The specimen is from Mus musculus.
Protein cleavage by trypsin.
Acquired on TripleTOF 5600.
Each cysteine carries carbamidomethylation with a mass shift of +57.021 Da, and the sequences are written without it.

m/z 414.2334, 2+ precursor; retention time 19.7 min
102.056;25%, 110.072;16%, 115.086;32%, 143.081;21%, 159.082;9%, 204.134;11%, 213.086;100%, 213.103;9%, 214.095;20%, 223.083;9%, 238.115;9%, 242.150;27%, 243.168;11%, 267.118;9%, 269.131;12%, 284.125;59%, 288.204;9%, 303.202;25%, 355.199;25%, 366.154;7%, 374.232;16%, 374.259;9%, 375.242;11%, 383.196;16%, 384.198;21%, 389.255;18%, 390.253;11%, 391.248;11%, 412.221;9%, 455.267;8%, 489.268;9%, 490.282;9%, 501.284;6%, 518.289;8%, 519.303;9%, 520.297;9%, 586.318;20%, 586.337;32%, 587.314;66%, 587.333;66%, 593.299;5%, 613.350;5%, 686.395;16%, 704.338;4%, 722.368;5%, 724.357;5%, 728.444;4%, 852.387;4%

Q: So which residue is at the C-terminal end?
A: Lysine, symbol K.

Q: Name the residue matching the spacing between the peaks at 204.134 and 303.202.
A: The match is valine (V): gap 99.068, residue mass 99.068.

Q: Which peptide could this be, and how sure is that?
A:
1. AAVPDAVGK (prob. 0.99)

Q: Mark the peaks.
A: 115.09 -> a2, 143.08 -> b2, 204.13 -> y2, 242.15 -> b3, 303.20 -> y3, 374.23 -> y4, 489.27 -> y5, 586.32 -> y6

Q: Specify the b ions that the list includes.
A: b2 and b3.

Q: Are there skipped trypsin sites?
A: Missed sites: 0.

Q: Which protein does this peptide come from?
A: Sodium/potassium-transporting ATPase subunit alpha-1 (Atp1a1, Q8VDN2), residues 597 to 605 (other genes whose proteins hold it: 2).

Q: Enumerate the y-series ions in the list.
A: y2, y3, y4, y5 and y6.